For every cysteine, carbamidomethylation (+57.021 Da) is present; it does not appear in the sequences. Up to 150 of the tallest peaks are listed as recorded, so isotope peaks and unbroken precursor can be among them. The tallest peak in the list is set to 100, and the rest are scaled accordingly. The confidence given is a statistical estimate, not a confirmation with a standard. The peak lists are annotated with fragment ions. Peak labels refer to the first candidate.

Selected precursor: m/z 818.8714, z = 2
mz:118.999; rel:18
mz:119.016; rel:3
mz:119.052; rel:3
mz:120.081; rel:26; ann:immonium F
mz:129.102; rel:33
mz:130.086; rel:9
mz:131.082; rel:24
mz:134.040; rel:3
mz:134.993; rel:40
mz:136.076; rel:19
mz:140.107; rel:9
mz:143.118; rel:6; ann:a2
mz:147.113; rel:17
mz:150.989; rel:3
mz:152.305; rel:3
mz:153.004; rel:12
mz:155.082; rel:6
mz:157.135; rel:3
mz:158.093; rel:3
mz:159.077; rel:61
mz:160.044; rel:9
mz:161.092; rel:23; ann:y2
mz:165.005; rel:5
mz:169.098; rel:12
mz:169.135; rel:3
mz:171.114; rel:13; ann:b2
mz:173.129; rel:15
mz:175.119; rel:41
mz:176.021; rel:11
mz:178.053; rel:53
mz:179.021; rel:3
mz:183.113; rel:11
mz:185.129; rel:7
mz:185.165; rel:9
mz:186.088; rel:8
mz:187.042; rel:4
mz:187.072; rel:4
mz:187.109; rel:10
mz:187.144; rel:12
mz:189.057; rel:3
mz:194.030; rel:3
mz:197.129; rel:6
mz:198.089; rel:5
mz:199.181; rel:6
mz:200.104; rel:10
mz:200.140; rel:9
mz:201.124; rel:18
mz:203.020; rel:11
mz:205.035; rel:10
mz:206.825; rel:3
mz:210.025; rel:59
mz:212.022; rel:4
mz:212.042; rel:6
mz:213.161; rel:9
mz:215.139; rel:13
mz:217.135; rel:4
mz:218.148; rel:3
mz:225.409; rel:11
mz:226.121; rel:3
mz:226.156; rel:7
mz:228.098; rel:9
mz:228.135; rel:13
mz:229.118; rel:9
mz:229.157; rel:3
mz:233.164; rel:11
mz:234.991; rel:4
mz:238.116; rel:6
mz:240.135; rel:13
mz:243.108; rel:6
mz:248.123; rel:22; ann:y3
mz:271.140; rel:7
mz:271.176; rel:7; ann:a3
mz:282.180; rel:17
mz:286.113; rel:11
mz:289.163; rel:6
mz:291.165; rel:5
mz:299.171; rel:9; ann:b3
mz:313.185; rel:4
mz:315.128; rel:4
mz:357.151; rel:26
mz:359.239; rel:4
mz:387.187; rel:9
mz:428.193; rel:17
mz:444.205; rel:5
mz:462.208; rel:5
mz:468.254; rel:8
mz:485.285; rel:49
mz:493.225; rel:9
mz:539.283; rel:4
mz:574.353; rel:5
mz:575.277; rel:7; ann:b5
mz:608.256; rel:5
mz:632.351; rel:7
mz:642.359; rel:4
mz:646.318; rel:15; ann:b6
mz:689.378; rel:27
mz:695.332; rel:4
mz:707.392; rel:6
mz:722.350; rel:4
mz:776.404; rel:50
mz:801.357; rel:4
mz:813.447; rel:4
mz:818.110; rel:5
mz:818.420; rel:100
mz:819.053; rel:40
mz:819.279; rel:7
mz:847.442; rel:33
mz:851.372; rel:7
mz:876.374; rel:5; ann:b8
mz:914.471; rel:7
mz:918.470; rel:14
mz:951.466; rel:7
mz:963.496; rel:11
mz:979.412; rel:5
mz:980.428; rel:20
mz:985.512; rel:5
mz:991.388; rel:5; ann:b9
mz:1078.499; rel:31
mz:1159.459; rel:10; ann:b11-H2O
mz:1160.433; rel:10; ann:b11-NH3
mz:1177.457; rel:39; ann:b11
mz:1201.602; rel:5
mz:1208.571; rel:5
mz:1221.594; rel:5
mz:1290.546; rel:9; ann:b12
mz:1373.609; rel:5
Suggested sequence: LGQEFADDDGELVSAA
Conf.: 99%
Mods: none | Chemical formula: C69H105N17O29 | Calculated monoisotopic mass: 1635.7264 Da | Precursor error: +1.1 ppm | Explained intensity: 13% | Bond coverage: 10 of 15 | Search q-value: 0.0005 | Protein's organism: Saccharomyces cerevisiae | Precursor neutral mass: 1635.728 Da | Specificity: one end was not made by the enzyme | Order not fixed by the main ion series: L1-G2, E4-F5, G10-E11

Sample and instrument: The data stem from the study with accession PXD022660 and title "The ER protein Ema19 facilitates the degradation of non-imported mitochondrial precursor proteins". Organisms in this study: Chlamydomonas reinhardtii and Saccharomyces cerevisiae. Experimental condition: material: cell lysate; medium: full medium with 2% glucose; extract: GFP-Trap co-immunoprecipitation, on-bead tryptic digest. The peptides result from digestion with trypsin. The spectra were recorded on Q Exactive HF. Charge deconvolution was applied to those fragments whose charge was readable.